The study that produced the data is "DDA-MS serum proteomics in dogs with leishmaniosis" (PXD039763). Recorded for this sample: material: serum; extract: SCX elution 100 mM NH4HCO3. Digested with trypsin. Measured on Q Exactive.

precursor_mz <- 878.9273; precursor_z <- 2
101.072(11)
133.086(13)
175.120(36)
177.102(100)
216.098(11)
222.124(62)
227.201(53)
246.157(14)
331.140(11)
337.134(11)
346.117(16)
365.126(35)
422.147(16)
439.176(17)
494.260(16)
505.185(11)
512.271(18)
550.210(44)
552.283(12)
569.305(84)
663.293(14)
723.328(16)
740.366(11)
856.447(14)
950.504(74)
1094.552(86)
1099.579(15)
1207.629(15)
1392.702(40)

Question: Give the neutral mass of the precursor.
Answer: Neutral mass: 1755.840 Da; formula: (m/z − 1.00728) × 2.

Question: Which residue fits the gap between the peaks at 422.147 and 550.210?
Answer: The two peaks differ by 128.063; this matches glutamine (Q), residue mass 128.059.

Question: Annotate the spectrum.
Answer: 101.072 -> immonium Q, 175.120 -> y1, 177.102 -> a1, 246.157 -> y2, 337.134 -> a2, 346.117 -> internal C[Carbamidomethyl]GQ, 365.126 -> b2, 422.147 -> b3, 550.210 -> b4, 552.283 -> y5-17, 569.305 -> y5, 663.293 -> b5, 723.328 -> y7-17, 740.366 -> y7, 950.504 -> y9, 1094.552 -> y11, 1207.629 -> y12, 1392.702 -> y14

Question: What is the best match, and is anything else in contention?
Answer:
* [Carbamidomethyl]-FC[Carbamidomethyl]GQLGSPLGNPPEAR | 0.90

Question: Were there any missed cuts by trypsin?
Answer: Zero.

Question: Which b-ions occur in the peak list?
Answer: b2, b3, b4 and b5.

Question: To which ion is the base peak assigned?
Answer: Identity of m/z 177.102: a1 - the first residue (F), charge 1+, minus CO.